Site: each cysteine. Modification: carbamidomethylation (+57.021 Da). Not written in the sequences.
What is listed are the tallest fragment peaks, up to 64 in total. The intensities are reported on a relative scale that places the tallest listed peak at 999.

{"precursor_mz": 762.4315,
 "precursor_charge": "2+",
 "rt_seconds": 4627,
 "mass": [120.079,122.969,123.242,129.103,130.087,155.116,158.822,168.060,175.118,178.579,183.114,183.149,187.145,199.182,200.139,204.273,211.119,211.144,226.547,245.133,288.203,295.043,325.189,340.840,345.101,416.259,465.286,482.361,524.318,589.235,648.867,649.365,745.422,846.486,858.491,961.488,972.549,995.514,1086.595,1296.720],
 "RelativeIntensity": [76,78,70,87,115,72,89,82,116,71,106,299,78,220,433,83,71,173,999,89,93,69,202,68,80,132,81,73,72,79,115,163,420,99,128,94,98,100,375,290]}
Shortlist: {"NLPINNITIDQLR": "99%"}
Molecular formula: C66H114N20O21 | Precursor error: +1.1 ppm | Matched intensity: 41% | Stretches of unproven order: N1-L2, T8-D10
Assignments:
| m/z | ion |
|---|---|
| 175.12 | y1 |
| 200.14 | a2 |
| 288.20 | y2 |
| 325.19 | b3 |
| 416.26 | y3 |
| 648.87 | y11^2+ |
| 649.37 | y11^2+ isotope |
| 745.42 | y6 |
| 858.49 | y7 |
| 972.55 | y8 |
| 1086.60 | y9 |
| 1296.72 | y11 |

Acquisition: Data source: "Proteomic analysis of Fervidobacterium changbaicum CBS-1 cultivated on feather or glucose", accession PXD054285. Taxon: Fervidobacterium changbaicum. Sample conditions: strain: CBS-1; genome: CP026721. Digestion protease: trypsin. Instrument of acquisition: Orbitrap Exploris 480.